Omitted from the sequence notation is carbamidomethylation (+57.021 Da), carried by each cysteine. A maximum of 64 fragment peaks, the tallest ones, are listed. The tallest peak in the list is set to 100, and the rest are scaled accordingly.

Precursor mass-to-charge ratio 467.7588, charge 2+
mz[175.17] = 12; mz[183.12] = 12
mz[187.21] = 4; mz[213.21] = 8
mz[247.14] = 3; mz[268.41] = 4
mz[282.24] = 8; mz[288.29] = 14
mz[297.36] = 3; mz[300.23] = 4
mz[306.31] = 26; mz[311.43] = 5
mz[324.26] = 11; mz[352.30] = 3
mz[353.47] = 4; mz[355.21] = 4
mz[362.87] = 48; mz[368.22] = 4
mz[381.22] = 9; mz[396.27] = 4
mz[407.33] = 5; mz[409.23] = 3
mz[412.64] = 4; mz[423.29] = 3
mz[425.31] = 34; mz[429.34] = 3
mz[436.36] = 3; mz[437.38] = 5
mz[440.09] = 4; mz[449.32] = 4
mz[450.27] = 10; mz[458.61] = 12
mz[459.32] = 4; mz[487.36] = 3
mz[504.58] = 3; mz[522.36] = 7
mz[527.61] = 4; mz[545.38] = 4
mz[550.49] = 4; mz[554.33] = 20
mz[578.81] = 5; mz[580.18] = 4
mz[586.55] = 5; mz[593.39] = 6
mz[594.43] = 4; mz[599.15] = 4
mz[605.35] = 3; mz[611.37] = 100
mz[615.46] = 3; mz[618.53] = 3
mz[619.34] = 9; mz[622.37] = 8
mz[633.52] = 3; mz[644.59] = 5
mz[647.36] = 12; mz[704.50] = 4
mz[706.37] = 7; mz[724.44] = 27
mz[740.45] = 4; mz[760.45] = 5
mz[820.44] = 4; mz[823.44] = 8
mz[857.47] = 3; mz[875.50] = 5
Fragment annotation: 175.17 y1, 288.29 y2, 425.31 y3, 554.33 y4, 611.37 y5, 724.44 y6, 362.87 y6 2+, 823.44 y7, 324.26 b3, 381.22 b4, 647.36 b6, 760.45 b7, 407.33 y3-H2O, 593.39 y5-H2O, 706.37 y6-H2O, 183.12 a2, 619.34 a6, 306.31 b3-H2O or y5 2+, 458.61 p-H2O 2+
Leading candidate: (-17.03)-QVLGEHIR
Posterior probability: 99%
Runners-up: none close
PTMs: cyclisation to pyroglutamate on the N-terminus; Molecular formula: C41H67N13O12; Theoretical neutral mass: 933.5032 Da; Precursor mass error: -0.2 ppm; Matched intensity: 66%; Bond coverage: 7 of 7; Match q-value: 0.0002

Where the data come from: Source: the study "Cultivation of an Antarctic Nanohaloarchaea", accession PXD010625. The sample: run type: fraction series; organism: Candidatus Nanohaloarchaeum antarcticus with Halorubrum lacusprofundi (enrichment co-culture); material: cells (whole cell protein extract); extract: SDS-PAGE gel slice, in-gel trypsin digest; fraction: gel slice 95-175 kDa. The peptides come from proteins digested with trypsin. The spectra were recorded on Orbitrap Fusion Lumos. Fragment masses are of low resolution, good to about 0.5 m/z.